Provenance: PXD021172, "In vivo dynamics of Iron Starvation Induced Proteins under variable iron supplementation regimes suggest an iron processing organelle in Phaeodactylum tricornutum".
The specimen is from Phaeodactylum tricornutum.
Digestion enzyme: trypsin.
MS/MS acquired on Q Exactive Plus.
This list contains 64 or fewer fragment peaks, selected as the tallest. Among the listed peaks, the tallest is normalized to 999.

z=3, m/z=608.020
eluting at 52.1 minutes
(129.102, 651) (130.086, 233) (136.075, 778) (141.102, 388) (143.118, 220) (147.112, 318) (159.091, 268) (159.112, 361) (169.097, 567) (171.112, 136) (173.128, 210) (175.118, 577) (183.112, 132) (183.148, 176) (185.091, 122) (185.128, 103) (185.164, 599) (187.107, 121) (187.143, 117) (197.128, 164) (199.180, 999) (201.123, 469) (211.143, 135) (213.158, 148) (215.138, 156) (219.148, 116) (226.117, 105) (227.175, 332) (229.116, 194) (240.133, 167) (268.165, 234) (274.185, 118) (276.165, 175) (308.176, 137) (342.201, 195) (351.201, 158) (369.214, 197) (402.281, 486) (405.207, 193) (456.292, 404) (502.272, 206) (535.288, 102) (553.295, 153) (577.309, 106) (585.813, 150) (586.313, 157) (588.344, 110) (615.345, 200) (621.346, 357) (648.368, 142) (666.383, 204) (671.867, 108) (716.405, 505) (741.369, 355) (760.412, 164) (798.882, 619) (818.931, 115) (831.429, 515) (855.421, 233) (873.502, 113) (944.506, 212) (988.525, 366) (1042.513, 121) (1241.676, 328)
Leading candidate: VLPAVTPSLLDGAADVRK
Conf.: 99%
PTMs: none | Elemental formula: C81H140N22O25 | Monoisotopic mass: 1821.0360 Da | Backbone bonds with an ion: 9 of 17 | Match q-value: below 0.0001 | Precursor neutral mass: 1821.038 Da | Order not fixed by the main ion series: V1-L2, P3-V5, P7-L9, G12-A13, A14-D15, V16-R17
What each peak is: 129.102 -> y1-H2O, 185.164 -> a2, 831.429 -> y8, 716.405 -> y7, 402.281 -> y3, 621.346 -> y12++, 1241.676 -> y12, 147.112 -> y1, 268.165 -> internal-PAV, 130.086 -> y1-NH3, 944.506 -> y9, 369.214 -> internal-PAVT, 342.201 -> internal-LLD, 553.295 -> internal-PAVTPS, 213.158 -> b2, 588.344 -> y5, 671.867 -> y13++